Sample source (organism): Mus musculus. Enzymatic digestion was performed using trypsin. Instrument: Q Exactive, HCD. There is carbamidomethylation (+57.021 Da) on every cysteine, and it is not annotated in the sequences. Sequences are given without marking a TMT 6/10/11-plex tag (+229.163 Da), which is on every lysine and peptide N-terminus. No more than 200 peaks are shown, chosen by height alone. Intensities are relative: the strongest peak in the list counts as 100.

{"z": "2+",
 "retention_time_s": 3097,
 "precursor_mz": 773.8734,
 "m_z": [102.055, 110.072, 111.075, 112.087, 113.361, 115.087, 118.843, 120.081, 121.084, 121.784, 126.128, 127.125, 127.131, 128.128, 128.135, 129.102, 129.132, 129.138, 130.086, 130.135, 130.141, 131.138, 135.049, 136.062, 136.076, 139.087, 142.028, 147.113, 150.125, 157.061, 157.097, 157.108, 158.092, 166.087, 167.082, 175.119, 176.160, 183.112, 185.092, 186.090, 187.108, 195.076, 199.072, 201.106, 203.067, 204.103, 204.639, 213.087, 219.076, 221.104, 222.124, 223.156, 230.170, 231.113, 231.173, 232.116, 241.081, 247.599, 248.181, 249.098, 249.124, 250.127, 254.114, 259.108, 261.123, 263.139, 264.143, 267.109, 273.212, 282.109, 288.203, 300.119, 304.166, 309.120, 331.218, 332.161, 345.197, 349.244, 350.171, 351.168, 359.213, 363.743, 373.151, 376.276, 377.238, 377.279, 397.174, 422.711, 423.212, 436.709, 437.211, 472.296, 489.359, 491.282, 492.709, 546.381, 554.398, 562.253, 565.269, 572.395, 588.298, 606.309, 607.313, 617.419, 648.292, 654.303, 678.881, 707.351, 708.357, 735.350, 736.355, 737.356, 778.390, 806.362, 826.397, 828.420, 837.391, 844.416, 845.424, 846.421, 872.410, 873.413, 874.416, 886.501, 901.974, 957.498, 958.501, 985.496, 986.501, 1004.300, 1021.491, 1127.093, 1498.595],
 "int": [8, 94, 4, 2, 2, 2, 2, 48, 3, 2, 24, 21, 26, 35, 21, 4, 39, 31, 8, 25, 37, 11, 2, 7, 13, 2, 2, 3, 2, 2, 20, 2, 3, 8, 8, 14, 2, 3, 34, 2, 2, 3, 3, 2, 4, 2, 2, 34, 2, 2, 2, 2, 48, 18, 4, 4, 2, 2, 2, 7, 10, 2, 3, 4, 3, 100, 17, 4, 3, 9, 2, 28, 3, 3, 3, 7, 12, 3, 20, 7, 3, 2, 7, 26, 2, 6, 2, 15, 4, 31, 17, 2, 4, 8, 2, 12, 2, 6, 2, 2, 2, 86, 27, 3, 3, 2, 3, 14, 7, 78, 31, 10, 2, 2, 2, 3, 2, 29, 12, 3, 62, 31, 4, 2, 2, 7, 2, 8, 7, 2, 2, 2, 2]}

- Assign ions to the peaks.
  166.087 = y1 +F; 263.139 = y2 +P; 350.171 = y3 +S; 562.253 = y5 +PD; 377.238 = b1 +F; 491.282 = b2 +N; 606.309 = b3 +D; 735.350 = b4 +E; 872.410 = b5 +H; 436.709 = b5++; 985.496 = b6 +I; 332.161 = y3-H2O; 588.298 = b3-H2O; 349.244 = a1; 707.351 = a4; 844.416 = a5; 957.498 = a6; 157.097 = internal SP-CO; 167.082 = internal SP-H2O; 185.092 = internal SP; 203.067 = internal DS; 213.087 = internal PD; 249.098 = internal EH-H2O; 267.109 = internal EH; 282.109 = internal PDS-H2O; 300.119 = internal PDS; 397.174 = internal PDSP; 102.055 = immonium E; 110.072 = immonium H; 120.081 = immonium F; 230.170 = tag ion; 126.128 = reporter; 127.125 = reporter; 127.131 = reporter; 128.128 = reporter; 128.135 = reporter; 129.132 = reporter; 129.138 = reporter; 130.135 = reporter; 130.141 = reporter; 131.138 = reporter; 111.075 = immonium H iso1; 121.084 = immonium F iso1; 231.173 = tag ion iso1; 264.143 = y2 iso1; 437.211 = b5++ iso1; 607.313 = b3 iso1; 708.357 = a4 iso1; 736.355 = b4 iso1; 737.356 = b4 iso2; 845.424 = a5 iso1; 846.421 = a5 iso2; 873.413 = b5 iso1; 874.416 = b5 iso2; 958.501 = a6 iso1; 986.501 = b6 iso1

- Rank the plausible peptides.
  FNDEHIPDSPF
ID confidence: 99%
Also possible: n/a

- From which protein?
  Filamin-C (Flnc, Q8VHX6), residues 2388 to 2398.

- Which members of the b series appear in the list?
  b1, b2, b3, b4, b5 and b6.

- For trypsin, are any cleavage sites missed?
  Missed sites: 0.